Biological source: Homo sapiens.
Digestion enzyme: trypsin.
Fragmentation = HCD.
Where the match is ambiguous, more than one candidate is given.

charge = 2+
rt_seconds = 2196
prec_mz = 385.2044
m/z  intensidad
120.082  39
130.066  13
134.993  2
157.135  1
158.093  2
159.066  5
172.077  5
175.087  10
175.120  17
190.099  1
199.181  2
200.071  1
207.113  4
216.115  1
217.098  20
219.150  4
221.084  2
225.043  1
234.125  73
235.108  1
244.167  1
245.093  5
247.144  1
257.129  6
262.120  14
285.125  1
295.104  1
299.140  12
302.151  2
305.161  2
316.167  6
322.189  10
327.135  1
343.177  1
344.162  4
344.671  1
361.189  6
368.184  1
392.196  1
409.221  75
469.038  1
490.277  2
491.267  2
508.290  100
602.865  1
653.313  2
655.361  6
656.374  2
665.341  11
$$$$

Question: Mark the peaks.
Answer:
508.290: y4
409.221: y3
234.125: a2
120.082: imm(F)
217.098: int. SF-H2O
175.120: y1
262.120: b2
322.189: y2
361.189: b3
655.361: y5
245.093: b2-NH3
219.150: int. FV-CO
207.113: int. SF-CO
344.162: b3-NH3
305.161: y2-NH3
158.093: y1-NH3
491.267: y4-NH3
490.277: y4-H2O
235.108: int. SF
343.177: b3-H2O
247.144: int. FV
392.196: y3-NH3

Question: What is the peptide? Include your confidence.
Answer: NFVSFR
Conf.: secure, 99%
Close rivals: none close

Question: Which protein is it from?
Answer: Hyaluronidase-2 (HYAL2, Q12891), residues 266 to 271.

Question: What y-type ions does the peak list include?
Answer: y1, y2, y3, y4 and y5.